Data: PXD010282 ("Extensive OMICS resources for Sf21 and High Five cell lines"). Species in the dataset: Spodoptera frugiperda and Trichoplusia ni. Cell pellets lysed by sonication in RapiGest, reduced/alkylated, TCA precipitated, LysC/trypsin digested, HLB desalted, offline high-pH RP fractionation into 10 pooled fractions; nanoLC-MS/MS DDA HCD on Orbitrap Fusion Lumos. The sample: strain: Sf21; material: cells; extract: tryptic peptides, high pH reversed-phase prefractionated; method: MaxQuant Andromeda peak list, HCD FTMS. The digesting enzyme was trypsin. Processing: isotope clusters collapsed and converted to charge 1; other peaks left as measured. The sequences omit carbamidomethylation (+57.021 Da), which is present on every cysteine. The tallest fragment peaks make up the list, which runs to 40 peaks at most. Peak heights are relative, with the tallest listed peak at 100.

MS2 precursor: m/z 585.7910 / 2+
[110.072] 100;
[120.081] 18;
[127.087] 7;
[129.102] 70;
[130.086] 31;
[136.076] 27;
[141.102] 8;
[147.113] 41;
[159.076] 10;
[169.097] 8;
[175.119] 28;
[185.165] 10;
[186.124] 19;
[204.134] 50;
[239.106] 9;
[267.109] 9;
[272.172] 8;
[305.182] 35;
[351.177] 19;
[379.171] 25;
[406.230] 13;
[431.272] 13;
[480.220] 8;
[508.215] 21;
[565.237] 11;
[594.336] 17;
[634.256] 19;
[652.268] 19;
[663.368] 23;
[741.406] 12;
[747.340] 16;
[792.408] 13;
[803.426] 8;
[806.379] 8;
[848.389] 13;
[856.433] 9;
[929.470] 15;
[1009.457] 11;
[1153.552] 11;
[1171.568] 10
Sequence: (+27.99)-VNHEGSLTTGK
Conf.: 0.90
Modifications: formylation on the N-terminus | Elemental formula: C48H79N15O19 | Theoretical neutral mass: 1169.5677 Da | Error: -0.2 ppm | Cleavages seen: 9 of 10 | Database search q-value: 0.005 | Neutral mass: 1169.567 Da
Explained peaks:
- 110.072: imm. H
- 129.102: y1-18
- 204.134: y2
- 147.113: y1
- 305.182: y3
- 130.086: y1-17
- 379.171: b3
- 663.368: y7
- 508.215: b4
- 186.124: y2-18
- 351.177: a3
- 652.268: b6
- 634.256: b6-18
- 747.340: b7-18
- 929.470: y9
- 406.230: y4
- 792.408: y8
- 848.389: b8-18
- 565.237: b5
- 159.076: int(TG)
- 267.109: int(HE)
- 480.220: a4